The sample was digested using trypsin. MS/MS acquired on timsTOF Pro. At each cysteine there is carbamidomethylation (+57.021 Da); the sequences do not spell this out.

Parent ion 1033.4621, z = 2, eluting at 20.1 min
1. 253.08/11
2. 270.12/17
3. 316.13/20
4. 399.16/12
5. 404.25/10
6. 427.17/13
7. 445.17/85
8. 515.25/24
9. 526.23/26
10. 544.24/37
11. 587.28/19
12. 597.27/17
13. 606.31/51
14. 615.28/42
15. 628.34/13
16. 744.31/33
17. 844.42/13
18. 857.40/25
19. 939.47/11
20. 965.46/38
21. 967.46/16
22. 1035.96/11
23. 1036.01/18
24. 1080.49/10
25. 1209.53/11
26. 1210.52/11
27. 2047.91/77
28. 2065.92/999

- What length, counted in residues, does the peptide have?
  It has 17 residues.

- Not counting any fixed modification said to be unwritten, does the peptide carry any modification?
  Negative.

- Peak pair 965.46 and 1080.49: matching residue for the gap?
  The observed gap, 115.03, agrees with the residue mass of aspartate (D), 115.03.

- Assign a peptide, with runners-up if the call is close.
  #1 EWEVAEIEDPFDSDEKK, 0.99

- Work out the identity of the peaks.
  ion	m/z
b2	316.13
y3	404.25
b3-H2O	427.17
b3	445.17
b4-H2O	526.23
b4	544.24
b5-H2O	597.27
y5	606.31
b5	615.28
b6	744.31
b7	857.40
y8	965.46
y9	1080.49
y10	1209.53
precursor	2065.92

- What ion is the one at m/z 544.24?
  Peak at m/z 544.24, assigned b4: the first 4 residues (EWEV), charge 1+.